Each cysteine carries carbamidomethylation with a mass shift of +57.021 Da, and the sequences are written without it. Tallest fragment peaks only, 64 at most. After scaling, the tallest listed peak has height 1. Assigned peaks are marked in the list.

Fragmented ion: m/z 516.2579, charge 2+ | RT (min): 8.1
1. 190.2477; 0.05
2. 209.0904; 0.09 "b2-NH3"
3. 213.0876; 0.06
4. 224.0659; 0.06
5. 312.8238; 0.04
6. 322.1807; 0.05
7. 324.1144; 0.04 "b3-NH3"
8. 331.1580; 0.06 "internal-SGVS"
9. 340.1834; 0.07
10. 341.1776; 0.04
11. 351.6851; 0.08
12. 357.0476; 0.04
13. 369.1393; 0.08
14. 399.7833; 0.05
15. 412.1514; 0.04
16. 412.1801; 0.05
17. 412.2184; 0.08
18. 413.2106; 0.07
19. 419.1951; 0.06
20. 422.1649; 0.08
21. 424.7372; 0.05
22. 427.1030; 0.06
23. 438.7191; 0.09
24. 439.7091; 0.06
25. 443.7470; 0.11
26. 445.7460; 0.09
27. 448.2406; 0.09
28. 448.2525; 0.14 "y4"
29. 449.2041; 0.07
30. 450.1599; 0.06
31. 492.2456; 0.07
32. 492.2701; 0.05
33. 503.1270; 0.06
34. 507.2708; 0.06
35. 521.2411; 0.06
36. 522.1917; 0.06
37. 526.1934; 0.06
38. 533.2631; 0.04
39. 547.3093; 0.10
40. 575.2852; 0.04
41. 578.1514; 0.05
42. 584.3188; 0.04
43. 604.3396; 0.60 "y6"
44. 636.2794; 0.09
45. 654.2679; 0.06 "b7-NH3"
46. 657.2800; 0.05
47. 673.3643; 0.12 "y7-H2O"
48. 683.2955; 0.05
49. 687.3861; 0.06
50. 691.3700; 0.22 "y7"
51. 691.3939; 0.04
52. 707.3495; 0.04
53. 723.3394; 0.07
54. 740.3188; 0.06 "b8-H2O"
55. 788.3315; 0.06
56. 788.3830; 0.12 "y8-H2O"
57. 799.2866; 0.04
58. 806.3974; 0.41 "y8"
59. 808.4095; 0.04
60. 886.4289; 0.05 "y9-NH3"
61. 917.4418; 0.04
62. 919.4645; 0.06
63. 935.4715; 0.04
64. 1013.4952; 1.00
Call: QPDSGVSSVR - confident
Modifications: none | Precursor mass error: -3.0 ppm | Cleavages seen: 4 of 9 | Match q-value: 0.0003 | Source protein: Dolichyl-diphosphooligosaccharide--protein glycosyltransferase subunit 1 (RPN1, A0AAA9TFB6) | Protein positions: 364-373 | Species: Bos taurus | Neutral mass: 1030.501 Da | Order not fixed by the main ion series: Q1-P2, G5-V6, S7-R10

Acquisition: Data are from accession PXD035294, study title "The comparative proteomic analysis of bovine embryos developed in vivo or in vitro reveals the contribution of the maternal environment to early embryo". Sample source (organism): Bos taurus. Conditions of this sample: material: pool of 4 embryos; time: 4-6 cell stage. Proteolysis was carried out with trypsin. Instrument used: timsTOF.